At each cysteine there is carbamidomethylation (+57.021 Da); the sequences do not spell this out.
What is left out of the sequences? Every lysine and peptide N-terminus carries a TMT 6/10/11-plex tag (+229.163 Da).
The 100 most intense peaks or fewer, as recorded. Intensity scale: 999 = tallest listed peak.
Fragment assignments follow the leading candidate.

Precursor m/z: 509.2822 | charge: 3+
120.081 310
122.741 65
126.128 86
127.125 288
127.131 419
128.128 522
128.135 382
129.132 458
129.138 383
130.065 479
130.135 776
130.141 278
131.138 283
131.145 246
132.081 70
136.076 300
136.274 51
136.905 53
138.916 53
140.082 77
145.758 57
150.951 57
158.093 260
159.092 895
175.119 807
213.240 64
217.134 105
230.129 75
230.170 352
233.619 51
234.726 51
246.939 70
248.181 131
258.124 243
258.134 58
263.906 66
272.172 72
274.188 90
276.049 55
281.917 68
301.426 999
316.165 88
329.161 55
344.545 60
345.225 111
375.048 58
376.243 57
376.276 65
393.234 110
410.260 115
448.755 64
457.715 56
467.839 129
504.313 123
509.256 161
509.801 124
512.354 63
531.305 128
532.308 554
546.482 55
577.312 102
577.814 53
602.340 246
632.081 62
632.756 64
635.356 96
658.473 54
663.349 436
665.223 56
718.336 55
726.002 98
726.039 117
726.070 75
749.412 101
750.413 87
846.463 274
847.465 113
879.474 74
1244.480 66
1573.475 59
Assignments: 175.119 [y1 +R], 274.188 [y2 +V], 345.225 [y3 +A], 531.305 [y4 +W], 602.340 [y5 +A], 749.412 [y6 +F], 846.463 [y7 +P], 393.234 [b1 +Y], 158.093 [y1-17], 532.308 [b2-17], 663.349 [b3-17], 230.129 [internal-AW-28], 258.124 [internal-AW], 316.165 [internal-PFA], 329.161 [internal-AWA], 120.081 [immonium F], 136.076 [immonium Y], 159.092 [immonium W], 230.170 [cleaved tag], 126.128 [reporter ion], 127.125 [reporter ion], 127.131 [reporter ion], 128.128 [reporter ion], 128.135 [reporter ion], 129.132 [reporter ion], 129.138 [reporter ion], 130.135 [reporter ion], 130.141 [reporter ion], 131.138 [reporter ion], 131.145 [reporter ion], 750.413 [y6 iso1], 847.465 [y7 iso1]
Putative IDs: {"YRMPFAWAVR": 0.99}
PTMs: only the fixed ones | Molecular formula: C70[13C]4H109N18[15N]O14S | Monoisotopic mass: 1524.8227 Da | Mass error: +1.4 ppm | Explained intensity: 67% | Protein: Dedicator of cytokinesis protein 10 (Dock10, Q8BZN6) | Position in protein: 553-562 | Species: Mus musculus | Measured neutral mass: 1524.825 Da

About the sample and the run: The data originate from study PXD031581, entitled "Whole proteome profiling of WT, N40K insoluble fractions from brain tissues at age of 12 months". The sample derives from Mus musculus. The sample: run type: fraction series; material: hippocampus; time: 12 months of age; extract: RIPA-insoluble fraction (8 M urea, 2% SDS); tmt mix: wild type and N40K transgenic; fraction: 35. Digestion was done with trypsin. Mass spectrometer: Q Exactive HF. Fragmentation method: HCD.